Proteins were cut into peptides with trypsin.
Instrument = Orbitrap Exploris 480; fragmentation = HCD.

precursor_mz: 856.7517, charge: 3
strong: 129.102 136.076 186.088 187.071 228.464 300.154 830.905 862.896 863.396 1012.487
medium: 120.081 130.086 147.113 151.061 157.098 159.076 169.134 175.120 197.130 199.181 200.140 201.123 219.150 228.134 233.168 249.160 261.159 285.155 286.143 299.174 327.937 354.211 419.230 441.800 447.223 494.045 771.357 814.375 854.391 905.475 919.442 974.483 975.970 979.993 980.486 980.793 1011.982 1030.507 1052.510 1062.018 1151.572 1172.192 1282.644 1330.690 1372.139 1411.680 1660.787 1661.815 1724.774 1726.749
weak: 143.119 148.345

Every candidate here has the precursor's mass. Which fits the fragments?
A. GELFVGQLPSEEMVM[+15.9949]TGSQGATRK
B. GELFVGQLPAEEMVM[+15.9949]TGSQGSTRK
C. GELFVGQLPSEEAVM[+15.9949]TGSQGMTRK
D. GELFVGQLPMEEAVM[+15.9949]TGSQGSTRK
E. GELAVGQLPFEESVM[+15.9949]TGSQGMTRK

A, GELFVGQLPSEEMVM[+15.9949]TGSQGATRK.

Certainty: secure, 99%
Identified fragments:
120.081 → imm. F
129.102 → y1-H2O+
130.086 → y1-NH3+
147.113 → y1+
159.076 → a2+
187.071 → b2+
285.155 → internal-VGQ
300.154 → b3+
419.230 → a4+
447.223 → b4+
814.375 → y15++
830.905 → y16-CH4SO++
854.391 → y16-NH3++
862.896 → y16++
863.396 → y16++ isotope
905.475 → y9+
919.442 → y17++
1011.982 → y19++
1012.487 → y19++ isotope
1052.510 → y10+
1151.572 → y11+
1411.680 → y13+
1660.787 → y16-CH4SO+
1724.774 → y16+